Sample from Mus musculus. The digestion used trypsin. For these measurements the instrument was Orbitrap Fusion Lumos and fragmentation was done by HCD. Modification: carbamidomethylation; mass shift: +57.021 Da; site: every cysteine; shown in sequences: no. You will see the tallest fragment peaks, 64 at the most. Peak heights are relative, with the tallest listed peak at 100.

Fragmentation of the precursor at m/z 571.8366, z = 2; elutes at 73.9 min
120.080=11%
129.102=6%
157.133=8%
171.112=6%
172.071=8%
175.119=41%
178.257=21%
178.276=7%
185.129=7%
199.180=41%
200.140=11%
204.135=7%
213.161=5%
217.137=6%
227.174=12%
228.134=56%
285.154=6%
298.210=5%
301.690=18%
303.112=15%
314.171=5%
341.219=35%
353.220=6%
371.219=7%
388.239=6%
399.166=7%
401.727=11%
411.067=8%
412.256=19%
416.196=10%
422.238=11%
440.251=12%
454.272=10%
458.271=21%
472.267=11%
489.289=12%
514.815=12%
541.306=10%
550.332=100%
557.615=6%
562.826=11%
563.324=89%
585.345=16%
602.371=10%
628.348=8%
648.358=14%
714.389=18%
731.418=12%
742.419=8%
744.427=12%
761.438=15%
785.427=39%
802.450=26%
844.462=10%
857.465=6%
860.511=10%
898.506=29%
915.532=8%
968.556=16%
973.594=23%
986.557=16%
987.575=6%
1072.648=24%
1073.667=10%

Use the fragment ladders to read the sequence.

The precursor has m/z 571.8366 and charge 2+, which gives a neutral mass of 1141.659 Da.

The y-ion series, read from the C-terminus, with a start of 19.018 (water plus a proton):
y1 175.119: +156.101 = R
y3 388.239: +213.120 = a gap that could be G + R, or N + V
y4 489.289: +101.050 = T
y5 602.371: +113.082 = L/I
y6 731.418: +129.047 = E
y7 802.450: +71.032 = A
y8 915.532: +113.082 = L/I
Intact peptide (MH+) less the final y ion: 227.13 = a gap that could be A + R, or L/I + N, or Q + V

The b series is read from the N-terminus and starts from a proton (1.007):
b2 228.134: +227.127 = a gap that could be A + R, or L/I + N, or Q + V
b3 341.219: +113.085 = L/I
b4 412.256: +71.037 = A
b5 541.306: +129.050 = E
b(n) 968.556: +427.250 = a stretch that the mass alone does not identify
From: last b ion; to: whole peptide (MH+ - H2O); difference: 156.10 = R

What the steps support is {227.127}LAELT{213.120}R; they leave the rest open. Mass does not tell L from I, so L stands for either.

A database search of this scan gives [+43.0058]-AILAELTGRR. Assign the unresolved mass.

227.127 = [+43.0058]-AI (calculated 227.127)
213.120 = GR (calculated 213.123)
Whole peptide: calculated 1141.657 Da, measured 1141.659.

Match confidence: 90%
What each peak is: 157.133 (int LA-CO) | 175.119 (y1) | 185.129 (int LA) | 199.180 (int IL-CO) | 200.140 (a2) | 227.174 (int IL) | 228.134 (b2) | 298.210 (int ILA) | 301.690 (y5++) | 314.171 (int LAE) | 341.219 (b3) | 371.219 (y3-NH3) | 388.239 (y3) | 401.727 (y7++) | 412.256 (b4) | 458.271 (y8++) | 472.267 (y4-NH3) | 489.289 (y4) | 514.815 (y9++) | 541.306 (b5) | 562.826 (prec-H2O++) | 563.324 (prec-NH3++) | 585.345 (y5-NH3) | 602.371 (y5) | 714.389 (y6-NH3) | 731.418 (y6) | 785.427 (y7-NH3) | 802.450 (y7) | 898.506 (y8-NH3) | 915.532 (y8) | 968.556 (b9)